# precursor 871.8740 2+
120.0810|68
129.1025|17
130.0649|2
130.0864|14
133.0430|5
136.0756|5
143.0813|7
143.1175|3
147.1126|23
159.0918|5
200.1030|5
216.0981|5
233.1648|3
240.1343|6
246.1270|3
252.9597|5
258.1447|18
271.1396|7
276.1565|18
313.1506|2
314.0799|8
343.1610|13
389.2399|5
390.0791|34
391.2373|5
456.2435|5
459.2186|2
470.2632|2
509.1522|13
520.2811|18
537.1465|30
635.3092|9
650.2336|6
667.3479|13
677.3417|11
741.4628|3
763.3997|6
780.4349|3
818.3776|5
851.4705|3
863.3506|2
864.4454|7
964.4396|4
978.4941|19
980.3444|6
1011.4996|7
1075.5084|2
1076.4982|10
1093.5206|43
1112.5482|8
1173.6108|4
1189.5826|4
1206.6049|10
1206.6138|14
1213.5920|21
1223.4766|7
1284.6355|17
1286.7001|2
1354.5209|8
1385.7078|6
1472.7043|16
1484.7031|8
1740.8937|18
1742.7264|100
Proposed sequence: C[Pyro-carbamidomethyl]DMFLDNTKDMIEK
Posterior probability: 0.75
Annotated peaks: 147.1126 is y1 | 276.1565 is y2 | 389.2399 is y3 | 520.2811 is y4 | 635.3092 is y5 | 763.3997 is y6 | 864.4454 is y7 | 978.4941 is y8 | 1093.5206 is y9 | 1206.6049 is y10 | 677.3417 is y11(2+) | 1484.7031 is y12 | 390.0791 is b3 | 537.1465 is b4 | 650.2336 is b5 | 980.3444 is b8 | 1223.4766 is b10 | 1354.5209 is b11 | 129.1025 is y1-H2O | 130.0864 is y1-NH3 | 258.1447 is y2-H2O | 1075.5084 is y9-H2O | 1076.4982 is y9-NH3 | 1189.5826 is y10-NH3 | 509.1522 is a4 | 863.3506 is precursor-NH3(2+) | 216.0981 is int. NT | 343.1610 is int. LDN | 459.2186 is int. DNTK | 120.0810 is Imm-F

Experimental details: The sample under study is from Nematostella vectensis. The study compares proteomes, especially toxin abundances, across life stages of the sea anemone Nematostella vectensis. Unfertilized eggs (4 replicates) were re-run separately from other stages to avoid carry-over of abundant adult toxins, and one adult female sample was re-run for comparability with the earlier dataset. The proteins underwent trypsin digestion. Acquisition was done on Q Exactive. Charge deconvolution was applied to those fragments whose charge was readable.